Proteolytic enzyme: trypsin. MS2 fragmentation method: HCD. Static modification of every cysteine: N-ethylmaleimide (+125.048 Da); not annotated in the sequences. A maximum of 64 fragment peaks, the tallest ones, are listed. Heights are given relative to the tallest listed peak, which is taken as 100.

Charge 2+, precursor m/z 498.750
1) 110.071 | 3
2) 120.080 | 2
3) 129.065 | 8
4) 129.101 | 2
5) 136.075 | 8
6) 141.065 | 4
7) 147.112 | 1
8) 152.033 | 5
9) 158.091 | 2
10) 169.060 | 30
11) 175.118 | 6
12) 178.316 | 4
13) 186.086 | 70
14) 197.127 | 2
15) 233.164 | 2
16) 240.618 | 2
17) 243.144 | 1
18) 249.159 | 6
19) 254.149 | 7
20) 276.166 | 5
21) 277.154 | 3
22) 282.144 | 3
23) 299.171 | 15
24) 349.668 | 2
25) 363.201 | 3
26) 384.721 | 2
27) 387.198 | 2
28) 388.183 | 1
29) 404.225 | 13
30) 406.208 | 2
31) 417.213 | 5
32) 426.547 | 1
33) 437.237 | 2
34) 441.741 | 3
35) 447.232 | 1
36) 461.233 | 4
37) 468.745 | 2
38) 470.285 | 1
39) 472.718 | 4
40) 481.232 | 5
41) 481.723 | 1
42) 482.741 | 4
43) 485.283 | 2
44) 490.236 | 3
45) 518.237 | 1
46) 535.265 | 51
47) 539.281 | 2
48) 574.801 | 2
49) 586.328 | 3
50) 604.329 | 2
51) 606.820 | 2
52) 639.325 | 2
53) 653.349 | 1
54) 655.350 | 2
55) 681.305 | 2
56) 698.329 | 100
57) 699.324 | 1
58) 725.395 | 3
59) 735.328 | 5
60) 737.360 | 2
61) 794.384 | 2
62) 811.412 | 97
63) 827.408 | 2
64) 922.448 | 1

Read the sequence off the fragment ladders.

The neutral mass calculated from the precursor m/z 498.750 and charge 2+ is 995.485 Da.

The y ions, taken from the C-terminus, build up from water plus a proton (19.018):
y1 175.118: +156.100 = R
y2 276.166: +101.048 = T
y3 404.225: +128.059 = Q
y4 535.265: +131.040 = M
y5 698.329: +163.064 = Y
y6 811.412: +113.083 = L/I
MH+ minus the last y ion: 185.08 = a gap consistent with A + N, or G + Q

b ladder as read from the N-terminus, with a proton (1.007) as the base:
b2 186.086: +185.079 = a gap consistent with A + N, or G + Q
b3 299.171: +113.085 = L/I

That gives <gap 185.079>LYMQTR; these steps do not settle the rest. L is written for L/I.

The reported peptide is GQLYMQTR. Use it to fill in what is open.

Gap 185.079 -> GQ (185.080)
Total: 995.486 Da calculated, 995.485 Da from the precursor.

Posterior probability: 99%
What each peak is:
| m/z | ion |
|---|---|
| 136.075 | immonium Y |
| 158.091 | a2 |
| 169.060 | b2-NH3 |
| 175.118 | y1 |
| 186.086 | b2 |
| 249.159 | internal LY-CO |
| 276.166 | y2 |
| 277.154 | internal LY |
| 282.144 | b3-NH3 |
| 299.171 | b3 |
| 349.668 | y5 2+ |
| 387.198 | y3-NH3 |
| 404.225 | y3 |
| 406.208 | y6 2+ |
| 461.233 | y7-H2O 2+ |
| 490.236 | parent-NH3 2+ |
| 518.237 | y4-NH3 |
| 535.265 | y4 |
| 681.305 | y5-NH3 |
| 698.329 | y5 |
| 794.384 | y6-NH3 |
| 811.412 | y6 |
| 922.448 | y7-NH3 |